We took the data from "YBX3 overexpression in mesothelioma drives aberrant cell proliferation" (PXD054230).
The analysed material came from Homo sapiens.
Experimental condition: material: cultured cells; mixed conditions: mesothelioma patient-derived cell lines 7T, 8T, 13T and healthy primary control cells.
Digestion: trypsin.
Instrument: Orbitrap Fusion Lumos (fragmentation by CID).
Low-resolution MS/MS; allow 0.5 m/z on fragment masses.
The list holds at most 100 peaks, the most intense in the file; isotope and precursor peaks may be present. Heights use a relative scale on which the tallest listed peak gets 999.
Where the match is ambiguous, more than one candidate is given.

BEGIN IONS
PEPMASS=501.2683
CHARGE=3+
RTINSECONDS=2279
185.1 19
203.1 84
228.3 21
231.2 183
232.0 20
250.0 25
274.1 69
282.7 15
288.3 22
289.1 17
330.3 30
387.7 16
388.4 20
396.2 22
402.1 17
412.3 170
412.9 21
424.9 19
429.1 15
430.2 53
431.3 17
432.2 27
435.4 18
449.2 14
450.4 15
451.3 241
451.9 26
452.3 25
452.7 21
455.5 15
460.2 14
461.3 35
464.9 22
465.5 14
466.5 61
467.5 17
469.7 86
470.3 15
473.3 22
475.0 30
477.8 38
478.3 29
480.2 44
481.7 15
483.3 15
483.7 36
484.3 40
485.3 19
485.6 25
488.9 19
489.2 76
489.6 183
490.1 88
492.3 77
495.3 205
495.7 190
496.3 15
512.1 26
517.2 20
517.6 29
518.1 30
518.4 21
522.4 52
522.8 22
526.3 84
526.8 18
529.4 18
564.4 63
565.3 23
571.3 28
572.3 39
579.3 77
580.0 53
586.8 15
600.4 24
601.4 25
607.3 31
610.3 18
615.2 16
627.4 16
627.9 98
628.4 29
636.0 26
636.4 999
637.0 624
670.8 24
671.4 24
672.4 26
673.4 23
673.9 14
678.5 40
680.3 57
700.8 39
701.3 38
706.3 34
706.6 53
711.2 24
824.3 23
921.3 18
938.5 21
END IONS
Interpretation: TENNDHINLK(tmtpro) 99%
Chemical formula: C57[13C]7H105N17[15N]2O22
Theoretical neutral mass: 1500.7857 Da
Precursor mass error: -1.8 ppm
Matched intensity: 36%
Backbone bonds with an ion: 5 of 9
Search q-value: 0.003
Protein match: Small ubiquitin-related modifier 2 (SUMO2, P61956)
Protein's organism: Homo sapiens
Identified fragments:
203.1 a2
231.2 b2
451.3 y1
469.7 b8^2+
495.3 precursor-H2O^3+
526.3 b9^2+
564.4 y2
565.3 y2 isotope
636.4 y8^2+
678.5 y3
711.2 b6
824.3 b7
938.5 b8